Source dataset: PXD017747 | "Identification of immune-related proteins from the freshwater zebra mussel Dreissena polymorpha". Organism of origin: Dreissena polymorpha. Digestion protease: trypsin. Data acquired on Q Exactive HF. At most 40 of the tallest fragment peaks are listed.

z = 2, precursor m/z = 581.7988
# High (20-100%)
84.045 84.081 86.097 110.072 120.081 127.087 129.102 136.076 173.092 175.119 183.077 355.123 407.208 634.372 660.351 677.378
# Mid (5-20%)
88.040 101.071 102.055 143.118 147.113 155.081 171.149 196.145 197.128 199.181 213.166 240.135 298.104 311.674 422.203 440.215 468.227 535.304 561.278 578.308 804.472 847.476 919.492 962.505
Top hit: EADGIVK[+43.0058]TMR
How sure: 0.90
Other possibilities: -
Chemical formula: C47H83N15O17S
Precursor mass error: +1.6 ppm
Bonds covered: 6 of 9
Species: Dreissena polymorpha
Observed mass: 1161.583 Da
Order not shown by the fragments: E1-A2, G4-I5, T8-M9
Annotation: imm. L/I (86.097); y5 (677.378); y1 (175.119); y5-NH3 (660.351); a2 (173.092); b2-H2O (183.077); y3 (407.208); imm. E-H2O (84.045); b4-H2O (355.123); a1 (102.055); y4 (578.308); b3-H2O (298.104); y4-NH3 (561.278); y8 (962.505); imm. D (88.040); y7 (847.476)